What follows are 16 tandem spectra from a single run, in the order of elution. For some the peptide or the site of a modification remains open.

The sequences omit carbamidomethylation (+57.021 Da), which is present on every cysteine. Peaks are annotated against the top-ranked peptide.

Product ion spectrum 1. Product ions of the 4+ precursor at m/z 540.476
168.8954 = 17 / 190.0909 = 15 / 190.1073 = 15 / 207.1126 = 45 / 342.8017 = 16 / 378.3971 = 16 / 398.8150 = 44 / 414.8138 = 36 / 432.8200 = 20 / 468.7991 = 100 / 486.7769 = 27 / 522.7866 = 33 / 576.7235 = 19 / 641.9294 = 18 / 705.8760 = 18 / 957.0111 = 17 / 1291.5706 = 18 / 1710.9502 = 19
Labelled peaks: -
Sequences that fit: unassigned

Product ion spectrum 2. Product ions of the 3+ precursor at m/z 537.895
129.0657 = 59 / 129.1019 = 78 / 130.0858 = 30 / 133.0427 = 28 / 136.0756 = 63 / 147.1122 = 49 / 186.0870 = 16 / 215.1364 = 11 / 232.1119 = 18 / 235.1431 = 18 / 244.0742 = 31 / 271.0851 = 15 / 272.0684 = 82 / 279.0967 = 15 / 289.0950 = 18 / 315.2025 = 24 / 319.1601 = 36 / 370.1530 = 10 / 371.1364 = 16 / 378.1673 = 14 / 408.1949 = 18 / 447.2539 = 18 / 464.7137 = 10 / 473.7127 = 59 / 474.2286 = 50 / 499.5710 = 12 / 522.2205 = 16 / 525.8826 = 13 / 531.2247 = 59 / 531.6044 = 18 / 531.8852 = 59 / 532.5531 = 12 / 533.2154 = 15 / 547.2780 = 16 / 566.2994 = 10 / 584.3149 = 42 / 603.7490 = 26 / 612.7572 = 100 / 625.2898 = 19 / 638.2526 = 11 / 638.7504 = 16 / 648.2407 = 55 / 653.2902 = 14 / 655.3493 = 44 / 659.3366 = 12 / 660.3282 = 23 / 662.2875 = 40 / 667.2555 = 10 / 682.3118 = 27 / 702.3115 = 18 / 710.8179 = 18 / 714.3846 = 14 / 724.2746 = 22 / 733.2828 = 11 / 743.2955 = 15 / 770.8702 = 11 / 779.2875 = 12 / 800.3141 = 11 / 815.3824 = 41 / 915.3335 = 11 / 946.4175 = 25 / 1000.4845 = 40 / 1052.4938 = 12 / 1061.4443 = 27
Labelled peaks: y1-H2O+ at 129.1019, y1-NH3+ at 130.0858, C(cam) immonium at 133.0427, Y immonium at 136.0756, y1+ at 147.1122, b2-H2O+ at 271.0851, b2-NH3+ at 272.0684, int(YD) at 279.0967, b2+ at 289.0950, y3+ at 319.1601, b3-H2O+ at 370.1530, b3-NH3+ at 371.1364, y7++ at 408.1949, y4+ at 447.2539, y8++ at 473.7127, y9-H2O++ at 522.2205, y9++ at 531.2247, p-H2O+++ at 531.8852, b4-H2O+ at 533.2154, y5-H2O+ at 566.2994, y5+ at 584.3149, y10-H2O++ at 603.7490, y10++ at 612.7572, b10-H2O++ at 638.2526, b10-NH3++ at 638.7504, b5-H2O+ at 648.2407, y11-H2O++ at 653.2902, y6+ at 655.3493, y11++ at 662.2875, b11-NH3++ at 667.2555, b12-H2O++ at 724.2746, b12++ at 733.2828, b6-H2O+ at 779.2875, y7+ at 815.3824, y8+ at 946.4175, y9+ at 1061.4443
Sequences that fit: {"QCVYDMCAHKGDK": 0.99}
Chemical formula: C65H102N20O22S3

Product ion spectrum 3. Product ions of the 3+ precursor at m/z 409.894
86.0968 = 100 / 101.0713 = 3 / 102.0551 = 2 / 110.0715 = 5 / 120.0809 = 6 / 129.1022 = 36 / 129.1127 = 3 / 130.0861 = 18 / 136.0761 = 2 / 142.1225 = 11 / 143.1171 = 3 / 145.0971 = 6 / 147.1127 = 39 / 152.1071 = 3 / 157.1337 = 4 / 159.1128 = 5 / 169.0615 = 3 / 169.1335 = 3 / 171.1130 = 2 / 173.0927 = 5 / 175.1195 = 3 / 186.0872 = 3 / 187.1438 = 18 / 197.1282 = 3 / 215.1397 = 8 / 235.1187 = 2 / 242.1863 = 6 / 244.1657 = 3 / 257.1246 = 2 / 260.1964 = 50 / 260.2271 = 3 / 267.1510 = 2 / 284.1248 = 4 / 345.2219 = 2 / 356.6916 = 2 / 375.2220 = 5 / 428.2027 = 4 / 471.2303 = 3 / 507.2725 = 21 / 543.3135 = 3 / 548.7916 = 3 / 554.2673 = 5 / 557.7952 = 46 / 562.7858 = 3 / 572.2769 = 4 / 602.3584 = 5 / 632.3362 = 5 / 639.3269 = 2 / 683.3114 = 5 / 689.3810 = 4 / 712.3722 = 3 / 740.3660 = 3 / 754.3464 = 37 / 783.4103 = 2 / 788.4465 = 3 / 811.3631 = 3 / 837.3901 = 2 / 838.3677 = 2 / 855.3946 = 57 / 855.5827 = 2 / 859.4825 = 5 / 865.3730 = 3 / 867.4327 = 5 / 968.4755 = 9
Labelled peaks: L/I immonium at 86.0968, Q immonium at 101.0713, E immonium at 102.0551, y1-H2O+ at 129.1022, R immonium at 129.1127, y1-NH3+ at 130.0861, y1+ at 147.1127, b2-H2O+ at 169.0615, y3++ at 187.1438, int(TI-H2O) at 197.1282, int(TI) at 215.1397, y2-H2O+ at 242.1863, y2+ at 260.1964, int(PGE) at 284.1248, b8++ at 428.2027, b4+ at 471.2303, b7+ at 754.3464, b8-H2O+ at 837.3901, b8-NH3+ at 838.3677, b8+ at 855.3946, b9+ at 968.4755
Sequences that fit: {"DAQRPGETIIK": 0.75, "none of these": 0.25}

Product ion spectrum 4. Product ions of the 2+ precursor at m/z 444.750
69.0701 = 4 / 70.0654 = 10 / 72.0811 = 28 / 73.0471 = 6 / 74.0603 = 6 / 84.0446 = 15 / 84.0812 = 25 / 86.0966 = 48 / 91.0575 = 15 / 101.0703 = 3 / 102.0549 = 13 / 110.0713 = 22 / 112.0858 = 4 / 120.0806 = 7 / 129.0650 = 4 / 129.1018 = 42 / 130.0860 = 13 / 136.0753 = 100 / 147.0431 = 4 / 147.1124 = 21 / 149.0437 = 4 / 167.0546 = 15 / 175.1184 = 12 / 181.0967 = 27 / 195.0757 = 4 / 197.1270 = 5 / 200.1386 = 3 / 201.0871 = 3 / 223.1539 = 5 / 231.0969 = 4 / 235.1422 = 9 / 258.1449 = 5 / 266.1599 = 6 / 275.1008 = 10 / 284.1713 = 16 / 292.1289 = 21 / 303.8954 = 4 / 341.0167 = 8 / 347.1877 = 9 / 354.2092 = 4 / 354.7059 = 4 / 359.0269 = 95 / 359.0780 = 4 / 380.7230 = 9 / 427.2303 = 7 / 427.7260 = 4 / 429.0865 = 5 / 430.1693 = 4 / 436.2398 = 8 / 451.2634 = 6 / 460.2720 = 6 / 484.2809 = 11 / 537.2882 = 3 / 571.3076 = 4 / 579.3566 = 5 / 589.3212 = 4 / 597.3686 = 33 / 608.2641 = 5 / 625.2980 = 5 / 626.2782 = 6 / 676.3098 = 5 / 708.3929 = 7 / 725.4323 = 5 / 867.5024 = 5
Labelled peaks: Q-NH3 immonium at 84.0446, K-NH3 immonium at 84.0812, L/I immonium at 86.0966, Q immonium at 101.0703, H immonium at 110.0713, y1-H2O+ at 129.1018, y1-NH3+ at 130.0860, Y immonium at 136.0753, y1+ at 147.1124, y2-H2O+ at 266.1599, b2-NH3+ at 275.1008, y2+ at 284.1713, b2+ at 292.1289, y6-H2O++ at 354.2092, y6-NH3++ at 354.7059, p-NH3++ at 436.2398, int(LSIH) at 451.2634, y4+ at 484.2809, y5-H2O+ at 579.3566, y5+ at 597.3686, y6-NH3+ at 708.3929, y6+ at 725.4323
Sequences that fit: {"YQLSIHK": 0.85, "none of these": 0.15}
Chemical formula: C41H65N11O11

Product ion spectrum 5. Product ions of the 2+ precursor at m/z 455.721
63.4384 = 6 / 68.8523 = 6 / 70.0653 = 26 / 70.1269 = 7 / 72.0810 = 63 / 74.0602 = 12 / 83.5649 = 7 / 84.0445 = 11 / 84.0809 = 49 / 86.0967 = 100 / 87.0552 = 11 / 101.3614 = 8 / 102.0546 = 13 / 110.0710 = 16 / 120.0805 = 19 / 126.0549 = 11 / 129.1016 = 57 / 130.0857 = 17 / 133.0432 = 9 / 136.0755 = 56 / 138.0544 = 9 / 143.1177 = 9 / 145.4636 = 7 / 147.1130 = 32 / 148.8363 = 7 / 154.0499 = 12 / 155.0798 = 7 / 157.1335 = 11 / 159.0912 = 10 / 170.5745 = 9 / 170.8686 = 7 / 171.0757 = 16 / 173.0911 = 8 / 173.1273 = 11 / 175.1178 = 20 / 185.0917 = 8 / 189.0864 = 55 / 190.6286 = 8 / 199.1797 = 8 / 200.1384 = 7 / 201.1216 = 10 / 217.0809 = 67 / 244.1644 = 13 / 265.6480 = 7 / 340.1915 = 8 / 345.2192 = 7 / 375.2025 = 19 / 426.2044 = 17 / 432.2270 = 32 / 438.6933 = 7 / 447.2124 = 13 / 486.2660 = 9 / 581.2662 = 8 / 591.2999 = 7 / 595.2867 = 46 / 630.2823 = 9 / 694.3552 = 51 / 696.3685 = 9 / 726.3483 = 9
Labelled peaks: P immonium at 70.0653, V immonium at 72.0810, E-H2O immonium at 84.0445, K-NH3 immonium at 84.0809, E immonium at 102.0546, y1-H2O+ at 129.1016, y1-NH3+ at 130.0857, Y immonium at 136.0755, y1+ at 147.1130, int(GP) at 155.0798, a2+ at 189.0864, b2+ at 217.0809, y3+ at 375.2025, y4+ at 432.2270, p-NH3++ at 447.2124, y5+ at 595.2867, y6+ at 694.3552
Sequences that fit: {"SEVYGPMK": 0.90}
Chemical formula: C40H63N9O13S

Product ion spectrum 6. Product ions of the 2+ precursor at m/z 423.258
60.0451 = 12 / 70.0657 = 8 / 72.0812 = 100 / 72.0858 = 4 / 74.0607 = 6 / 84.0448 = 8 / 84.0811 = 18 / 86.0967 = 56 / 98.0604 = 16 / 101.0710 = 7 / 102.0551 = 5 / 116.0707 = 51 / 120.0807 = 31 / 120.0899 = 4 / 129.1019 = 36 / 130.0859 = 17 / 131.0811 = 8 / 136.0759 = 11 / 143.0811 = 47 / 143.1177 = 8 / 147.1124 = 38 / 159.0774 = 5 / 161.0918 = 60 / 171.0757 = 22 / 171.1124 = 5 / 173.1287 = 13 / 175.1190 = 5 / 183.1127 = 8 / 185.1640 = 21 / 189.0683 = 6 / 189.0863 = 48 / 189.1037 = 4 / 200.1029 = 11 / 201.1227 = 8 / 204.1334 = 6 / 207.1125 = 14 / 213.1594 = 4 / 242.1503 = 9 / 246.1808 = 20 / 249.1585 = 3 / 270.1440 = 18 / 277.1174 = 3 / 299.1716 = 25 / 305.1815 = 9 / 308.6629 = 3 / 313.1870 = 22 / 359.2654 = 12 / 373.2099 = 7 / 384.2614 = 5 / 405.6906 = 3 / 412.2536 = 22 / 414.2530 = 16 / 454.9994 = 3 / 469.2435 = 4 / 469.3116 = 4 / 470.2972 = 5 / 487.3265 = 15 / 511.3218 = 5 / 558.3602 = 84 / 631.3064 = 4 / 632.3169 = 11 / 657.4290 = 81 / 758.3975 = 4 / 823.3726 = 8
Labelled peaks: a1+ at 60.0451, V immonium at 72.0812, T immonium at 74.0607, Q-NH3 immonium at 84.0448, K-NH3 immonium at 84.0811, L/I immonium at 86.0967, Q immonium at 101.0710, y1-H2O+ at 129.1019, y1-NH3+ at 130.0859, int(VA-CO) at 143.1177, y1+ at 147.1124, a2+ at 161.0918, b2-H2O+ at 171.0757, int(VA) at 171.1124, int(TV-CO) at 173.1287, int(TV-H2O) at 183.1127, int(LV-CO) at 185.1640, b2+ at 189.0863, int(AQ) at 200.1029, int(TV) at 201.1227, int(LV) at 213.1594, int(QL) at 242.1503, y2+ at 246.1808, b3-H2O+ at 270.1440, int(VAQ) at 299.1716, int(AQL) at 313.1870, y3+ at 359.2654, int(VAQL) at 412.2536, p-H2O++ at 414.2530, b5-H2O+ at 469.2435, y4-H2O+ at 469.3116, y4-NH3+ at 470.2972, y4+ at 487.3265, y5+ at 558.3602, y6+ at 657.4290
Sequences that fit: {"STVAQLVK": 0.95}
Chemical formula: C37H68N10O12

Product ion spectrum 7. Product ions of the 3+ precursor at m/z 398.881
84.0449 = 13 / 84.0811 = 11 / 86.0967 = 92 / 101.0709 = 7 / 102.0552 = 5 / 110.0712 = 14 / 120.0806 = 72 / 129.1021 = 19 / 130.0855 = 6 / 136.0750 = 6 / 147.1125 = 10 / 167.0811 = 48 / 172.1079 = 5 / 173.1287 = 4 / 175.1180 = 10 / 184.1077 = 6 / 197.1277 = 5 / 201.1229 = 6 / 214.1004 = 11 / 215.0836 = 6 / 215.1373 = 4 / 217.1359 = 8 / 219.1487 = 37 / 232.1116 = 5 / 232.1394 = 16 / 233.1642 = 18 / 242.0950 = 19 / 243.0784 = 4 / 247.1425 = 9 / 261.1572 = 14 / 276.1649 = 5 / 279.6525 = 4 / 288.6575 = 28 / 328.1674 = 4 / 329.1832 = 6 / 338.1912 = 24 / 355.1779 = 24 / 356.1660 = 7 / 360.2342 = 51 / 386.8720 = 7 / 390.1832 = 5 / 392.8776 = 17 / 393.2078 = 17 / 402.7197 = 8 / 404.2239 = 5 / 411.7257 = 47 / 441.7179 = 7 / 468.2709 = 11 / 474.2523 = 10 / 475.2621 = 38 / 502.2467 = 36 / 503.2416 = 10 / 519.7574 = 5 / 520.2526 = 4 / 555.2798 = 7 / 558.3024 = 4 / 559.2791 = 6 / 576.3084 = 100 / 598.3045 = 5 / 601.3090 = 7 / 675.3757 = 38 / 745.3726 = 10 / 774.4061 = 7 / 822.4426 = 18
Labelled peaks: Q-NH3 immonium at 84.0449, K-NH3 immonium at 84.0811, L/I immonium at 86.0967, a1+ at 101.0709, F immonium at 120.0806, y3-NH3++ at 172.1079, int(VT-CO) at 173.1287, y1+ at 175.1180, int(VT) at 201.1229, int(FV-CO) at 219.1487, a2+ at 232.1116, y2+ at 232.1394, int(IF-CO) at 233.1642, b2-H2O+ at 242.0950, b2-NH3+ at 243.0784, int(FV) at 247.1425, int(IF) at 261.1572, y5-H2O++ at 279.6525, y5++ at 288.6575, y6-H2O++ at 329.1832, y6++ at 338.1912, b3-H2O+ at 355.1779, b3-NH3+ at 356.1660, y3+ at 360.2342, p-H2O+++ at 392.8776, p-NH3+++ at 393.2078, y7-H2O++ at 402.7197, y7++ at 411.7257, y8++ at 468.2709, y4+ at 475.2621, b4-H2O+ at 502.2467, b4+ at 520.2526, y5-H2O+ at 558.3024, y5-NH3+ at 559.2791, y5+ at 576.3084, b5-H2O+ at 601.3090, y6+ at 675.3757, y7+ at 822.4426
Sequences that fit: {"QMIFVTDKGR": 0.99}
Chemical formula: C52H87N15O15S

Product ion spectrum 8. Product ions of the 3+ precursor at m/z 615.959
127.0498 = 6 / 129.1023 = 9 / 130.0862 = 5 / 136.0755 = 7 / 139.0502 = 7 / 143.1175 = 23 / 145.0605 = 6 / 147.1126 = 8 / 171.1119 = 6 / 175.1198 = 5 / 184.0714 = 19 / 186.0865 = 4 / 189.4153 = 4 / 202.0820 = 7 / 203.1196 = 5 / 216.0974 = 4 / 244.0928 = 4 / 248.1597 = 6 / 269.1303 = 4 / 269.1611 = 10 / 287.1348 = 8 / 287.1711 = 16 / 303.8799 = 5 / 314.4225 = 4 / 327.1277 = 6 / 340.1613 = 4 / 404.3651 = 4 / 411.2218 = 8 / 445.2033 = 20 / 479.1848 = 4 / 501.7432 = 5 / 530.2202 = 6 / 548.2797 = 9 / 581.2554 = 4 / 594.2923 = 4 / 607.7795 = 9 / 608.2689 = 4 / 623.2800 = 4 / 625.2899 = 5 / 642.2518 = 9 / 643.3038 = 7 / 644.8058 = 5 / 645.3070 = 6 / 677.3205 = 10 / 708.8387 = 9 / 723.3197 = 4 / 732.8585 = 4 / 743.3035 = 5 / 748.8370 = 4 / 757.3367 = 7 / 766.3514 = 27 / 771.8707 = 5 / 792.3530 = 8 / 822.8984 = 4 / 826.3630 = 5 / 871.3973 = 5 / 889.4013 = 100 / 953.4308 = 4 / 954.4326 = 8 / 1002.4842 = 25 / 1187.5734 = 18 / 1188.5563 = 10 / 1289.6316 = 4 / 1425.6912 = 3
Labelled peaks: -
Sequences that fit: unassigned

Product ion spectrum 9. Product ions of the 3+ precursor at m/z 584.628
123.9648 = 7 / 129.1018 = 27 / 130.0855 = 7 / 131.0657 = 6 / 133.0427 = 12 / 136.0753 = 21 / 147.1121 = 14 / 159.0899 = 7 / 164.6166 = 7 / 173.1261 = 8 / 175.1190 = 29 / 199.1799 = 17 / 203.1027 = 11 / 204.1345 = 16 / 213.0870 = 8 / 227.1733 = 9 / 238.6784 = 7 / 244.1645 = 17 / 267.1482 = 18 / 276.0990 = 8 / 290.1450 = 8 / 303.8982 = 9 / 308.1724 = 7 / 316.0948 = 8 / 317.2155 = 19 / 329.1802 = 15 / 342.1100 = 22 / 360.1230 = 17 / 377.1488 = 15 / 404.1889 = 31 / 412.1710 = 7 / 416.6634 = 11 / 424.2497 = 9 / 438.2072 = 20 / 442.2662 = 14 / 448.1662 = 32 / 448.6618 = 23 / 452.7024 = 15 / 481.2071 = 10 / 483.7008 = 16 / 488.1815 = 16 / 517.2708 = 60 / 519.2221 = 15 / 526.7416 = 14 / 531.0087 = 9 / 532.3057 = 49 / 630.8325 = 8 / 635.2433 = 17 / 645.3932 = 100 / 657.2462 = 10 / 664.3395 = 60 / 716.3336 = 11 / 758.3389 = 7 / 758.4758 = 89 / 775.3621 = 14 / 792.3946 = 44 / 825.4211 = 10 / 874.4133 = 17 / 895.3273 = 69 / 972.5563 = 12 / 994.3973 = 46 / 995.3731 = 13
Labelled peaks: y1-H2O+ at 129.1018, y1-NH3+ at 130.0855, C(cam) immonium at 133.0427, y1+ at 147.1121, y2+ at 204.1345, y3+ at 317.2155, int(INT) at 329.1802, int(IINT) at 442.2662, b7++ at 448.1662, b4+ at 519.2221, y5+ at 532.3057, y6+ at 645.3932, y7+ at 758.4758, b7+ at 895.3273, y9+ at 972.5563, b8+ at 994.3973
Sequences that fit: {"M(ox)NKETCDVIINTLGK": 0.99}
Chemical formula: C72H126N20O26S2

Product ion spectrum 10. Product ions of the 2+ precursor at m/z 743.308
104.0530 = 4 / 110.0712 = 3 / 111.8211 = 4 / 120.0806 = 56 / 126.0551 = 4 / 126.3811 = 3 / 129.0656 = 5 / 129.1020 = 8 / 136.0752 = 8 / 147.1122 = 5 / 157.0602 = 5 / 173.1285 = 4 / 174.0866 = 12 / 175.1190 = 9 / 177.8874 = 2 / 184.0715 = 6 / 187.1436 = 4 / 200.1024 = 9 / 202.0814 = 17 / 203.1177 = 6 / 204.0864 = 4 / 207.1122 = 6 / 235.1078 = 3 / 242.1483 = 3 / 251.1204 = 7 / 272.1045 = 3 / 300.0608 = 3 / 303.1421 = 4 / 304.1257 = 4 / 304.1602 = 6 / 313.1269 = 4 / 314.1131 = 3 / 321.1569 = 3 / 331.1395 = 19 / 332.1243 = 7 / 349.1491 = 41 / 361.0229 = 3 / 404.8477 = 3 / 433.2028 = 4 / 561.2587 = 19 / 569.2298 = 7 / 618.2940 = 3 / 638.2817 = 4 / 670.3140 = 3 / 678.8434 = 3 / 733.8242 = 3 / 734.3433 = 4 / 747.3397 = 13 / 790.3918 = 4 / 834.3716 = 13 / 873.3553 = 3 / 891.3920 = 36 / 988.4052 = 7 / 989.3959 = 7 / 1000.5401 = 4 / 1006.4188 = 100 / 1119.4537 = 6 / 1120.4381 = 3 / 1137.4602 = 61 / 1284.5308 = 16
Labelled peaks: -
Sequences that fit: no reliable match

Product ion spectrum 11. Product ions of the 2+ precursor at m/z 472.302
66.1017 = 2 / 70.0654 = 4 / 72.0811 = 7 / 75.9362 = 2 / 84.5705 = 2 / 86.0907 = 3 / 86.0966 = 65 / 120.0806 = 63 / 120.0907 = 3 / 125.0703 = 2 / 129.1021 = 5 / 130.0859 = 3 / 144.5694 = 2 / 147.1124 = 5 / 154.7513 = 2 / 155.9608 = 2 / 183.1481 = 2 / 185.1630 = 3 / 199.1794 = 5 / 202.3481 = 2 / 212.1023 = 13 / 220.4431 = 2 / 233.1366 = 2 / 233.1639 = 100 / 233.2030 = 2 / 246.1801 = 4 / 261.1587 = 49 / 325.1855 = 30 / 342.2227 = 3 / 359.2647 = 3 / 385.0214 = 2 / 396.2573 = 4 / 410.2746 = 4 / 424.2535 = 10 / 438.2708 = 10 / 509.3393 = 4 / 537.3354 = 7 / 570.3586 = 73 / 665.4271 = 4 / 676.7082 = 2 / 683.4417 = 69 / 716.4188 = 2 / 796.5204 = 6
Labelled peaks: P immonium at 70.0654, V immonium at 72.0811, L/I immonium at 86.0966, F immonium at 120.0806, y1-H2O+ at 129.1021, y1-NH3+ at 130.0859, y1+ at 147.1124, int(PN) at 212.1023, a2+ at 233.1639, y2+ at 246.1801, b2+ at 261.1587, int(IPN) at 325.1855, y6++ at 342.2227, y3+ at 359.2647, int(PNIV) at 424.2535, int(IIPN) at 438.2708, y5+ at 570.3586, y6+ at 683.4417, y7+ at 796.5204
Sequences that fit: {"FIIPNIVK": 0.90}
Chemical formula: C47H78N10O10

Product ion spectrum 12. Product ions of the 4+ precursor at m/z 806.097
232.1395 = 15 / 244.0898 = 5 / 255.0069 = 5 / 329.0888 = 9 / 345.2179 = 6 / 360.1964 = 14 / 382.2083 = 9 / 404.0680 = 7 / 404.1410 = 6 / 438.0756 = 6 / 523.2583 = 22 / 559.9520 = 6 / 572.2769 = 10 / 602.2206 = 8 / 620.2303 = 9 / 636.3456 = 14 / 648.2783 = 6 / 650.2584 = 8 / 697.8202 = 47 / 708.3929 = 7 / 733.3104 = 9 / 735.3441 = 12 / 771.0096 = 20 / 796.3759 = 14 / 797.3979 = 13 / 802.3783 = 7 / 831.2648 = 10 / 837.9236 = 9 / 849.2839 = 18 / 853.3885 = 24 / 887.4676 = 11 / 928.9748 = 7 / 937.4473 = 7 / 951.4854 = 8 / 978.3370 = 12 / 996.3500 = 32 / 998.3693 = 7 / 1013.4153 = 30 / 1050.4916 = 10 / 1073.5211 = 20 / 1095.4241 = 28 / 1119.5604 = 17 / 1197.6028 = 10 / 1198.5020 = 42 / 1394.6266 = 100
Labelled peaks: y2+ at 232.1395, int(DAG) at 244.0898, b3-H2O+ at 329.0888, y3+ at 360.1964, int(PVGQ) at 382.2083, y4+ at 523.2583, y5+ at 636.3456, y12++ at 697.8202, y6+ at 796.3759, b8-H2O+ at 831.2648, b8+ at 849.2839, y7+ at 853.3885, b9-H2O+ at 978.3370, b9+ at 996.3500, y8+ at 1013.4153, b10+ at 1095.4241, y10+ at 1198.5020, y12+ at 1394.6266
Sequences that fit: {"EGCVCDAGFVLSGDTCVPVGQCGCLYQGR": 0.90}
Chemical formula: C131H205N39O46S5

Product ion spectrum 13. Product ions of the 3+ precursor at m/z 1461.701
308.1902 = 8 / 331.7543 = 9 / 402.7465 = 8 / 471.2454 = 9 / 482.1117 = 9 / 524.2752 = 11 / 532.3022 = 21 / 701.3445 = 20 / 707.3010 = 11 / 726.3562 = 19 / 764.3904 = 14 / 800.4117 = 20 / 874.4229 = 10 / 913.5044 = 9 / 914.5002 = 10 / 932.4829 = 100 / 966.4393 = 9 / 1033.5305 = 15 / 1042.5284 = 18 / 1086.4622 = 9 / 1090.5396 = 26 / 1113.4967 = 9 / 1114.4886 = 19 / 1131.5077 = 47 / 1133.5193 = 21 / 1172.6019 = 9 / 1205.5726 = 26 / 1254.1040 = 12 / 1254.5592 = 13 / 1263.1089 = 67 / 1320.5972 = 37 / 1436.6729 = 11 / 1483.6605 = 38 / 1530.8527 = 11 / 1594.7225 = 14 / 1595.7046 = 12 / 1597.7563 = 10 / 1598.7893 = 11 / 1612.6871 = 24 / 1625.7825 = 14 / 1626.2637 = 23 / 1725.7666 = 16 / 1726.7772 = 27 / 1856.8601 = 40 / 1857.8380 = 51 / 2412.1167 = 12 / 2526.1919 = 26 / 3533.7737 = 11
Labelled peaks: -
Sequences that fit: unidentified

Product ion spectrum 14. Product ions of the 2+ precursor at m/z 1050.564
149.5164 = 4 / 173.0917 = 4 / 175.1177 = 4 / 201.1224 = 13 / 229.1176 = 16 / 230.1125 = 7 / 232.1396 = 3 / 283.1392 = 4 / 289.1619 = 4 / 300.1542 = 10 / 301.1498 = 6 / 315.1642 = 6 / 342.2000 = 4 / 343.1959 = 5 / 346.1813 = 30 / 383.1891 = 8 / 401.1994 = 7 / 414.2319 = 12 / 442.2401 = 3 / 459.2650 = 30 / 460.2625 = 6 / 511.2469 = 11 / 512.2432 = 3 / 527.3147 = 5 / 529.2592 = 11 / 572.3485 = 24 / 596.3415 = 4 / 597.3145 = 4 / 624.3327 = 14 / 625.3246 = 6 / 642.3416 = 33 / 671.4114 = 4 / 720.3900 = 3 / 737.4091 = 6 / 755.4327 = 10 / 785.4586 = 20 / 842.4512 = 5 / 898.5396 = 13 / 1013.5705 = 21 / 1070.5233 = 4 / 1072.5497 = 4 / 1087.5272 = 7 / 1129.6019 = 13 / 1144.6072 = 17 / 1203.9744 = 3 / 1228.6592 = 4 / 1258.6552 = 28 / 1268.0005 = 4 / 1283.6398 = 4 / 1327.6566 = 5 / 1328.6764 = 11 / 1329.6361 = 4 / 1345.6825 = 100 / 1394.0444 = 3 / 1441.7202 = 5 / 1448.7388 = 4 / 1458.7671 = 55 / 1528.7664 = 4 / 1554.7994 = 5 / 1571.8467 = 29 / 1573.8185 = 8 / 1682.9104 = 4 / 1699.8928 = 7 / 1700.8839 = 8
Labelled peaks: int(AT) at 173.0917, y1+ at 175.1177, a2+ at 201.1224, b2+ at 229.1176, int(TQ) at 230.1125, y2+ at 232.1396, int(ATQ-H2O) at 283.1392, y3+ at 289.1619, b3+ at 300.1542, int(ATQ) at 301.1498, int(ISN) at 315.1642, int(TQL) at 343.1959, y4+ at 346.1813, b4-H2O+ at 383.1891, b4+ at 401.1994, int(IATQ) at 414.2319, y5-NH3+ at 442.2401, y5+ at 459.2650, b5-H2O+ at 511.2469, b5+ at 529.2592, y6+ at 572.3485, b6-H2O+ at 624.3327, b6+ at 642.3416, y7+ at 671.4114, b7-H2O+ at 737.4091, b7+ at 755.4327, y8+ at 785.4586, b8+ at 842.4512, y9+ at 898.5396, y10+ at 1013.5705, b10-NH3+ at 1070.5233, b10+ at 1087.5272, y11+ at 1144.6072, y12+ at 1258.6552, y13+ at 1345.6825, y14+ at 1458.7671, b14+ at 1528.7664, y15+ at 1571.8467, y16+ at 1699.8928, y16+ M+1 at 1700.8839
Sequences that fit: {"DIATQLISNMDINVILGGGR": 0.99}
Chemical formula: C89H154N26O30S

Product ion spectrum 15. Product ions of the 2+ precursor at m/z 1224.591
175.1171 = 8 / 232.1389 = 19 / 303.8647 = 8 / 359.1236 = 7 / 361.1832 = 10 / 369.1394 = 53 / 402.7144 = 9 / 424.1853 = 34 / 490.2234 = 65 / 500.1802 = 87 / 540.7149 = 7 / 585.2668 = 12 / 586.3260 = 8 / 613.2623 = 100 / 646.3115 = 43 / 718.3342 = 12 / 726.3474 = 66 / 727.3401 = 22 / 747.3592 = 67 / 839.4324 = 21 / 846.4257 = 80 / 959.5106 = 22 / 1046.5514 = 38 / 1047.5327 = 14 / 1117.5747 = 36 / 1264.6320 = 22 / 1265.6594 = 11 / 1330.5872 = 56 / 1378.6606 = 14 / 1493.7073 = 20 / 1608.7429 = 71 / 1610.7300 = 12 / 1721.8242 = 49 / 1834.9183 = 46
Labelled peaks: -
Sequences that fit: unidentified

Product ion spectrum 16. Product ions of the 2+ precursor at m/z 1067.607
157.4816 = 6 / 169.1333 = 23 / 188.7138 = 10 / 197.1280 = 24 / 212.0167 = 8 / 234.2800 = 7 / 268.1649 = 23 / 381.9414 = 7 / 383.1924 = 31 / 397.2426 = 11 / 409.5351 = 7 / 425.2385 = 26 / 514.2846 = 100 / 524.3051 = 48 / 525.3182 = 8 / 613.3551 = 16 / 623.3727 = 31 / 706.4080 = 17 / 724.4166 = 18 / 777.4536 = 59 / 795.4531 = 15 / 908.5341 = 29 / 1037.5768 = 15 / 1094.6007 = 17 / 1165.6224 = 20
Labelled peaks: a2+ at 197.1280, int(PVA) at 268.1649, int(PVAD) at 383.1924, a4+ at 397.2426, b4+ at 425.2385, y5+ at 514.2846, b5+ at 524.3051, y6+ at 613.3551, b6+ at 623.3727, b7-H2O+ at 706.4080, b7+ at 724.4166, b8-H2O+ at 777.4536, b8+ at 795.4531, b9+ at 908.5341, b10+ at 1037.5768, b11+ at 1094.6007, b12+ at 1165.6224
Sequences that fit: {"(pyro)-QLSIVVTALEGAAATLVPVADL": 0.90}
Chemical formula: C97H164N22O31

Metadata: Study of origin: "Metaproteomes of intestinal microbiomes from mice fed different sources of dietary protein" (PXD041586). Fecal pellets bead-beaten in SDT buffer, FASP with trypsin digestion; 600 ng peptides on 75 cm C18 EASY-Spray column, 140-min gradient, Q Exactive HF data-dependent acquisition; spectral counting. Sample conditions: strain: C57BL/6J; material: feces; treatment: 20% casein protein diet. The protease here was trypsin. The peptide ions were fragmented by HCD; the mass spectrometer was Q Exactive HF.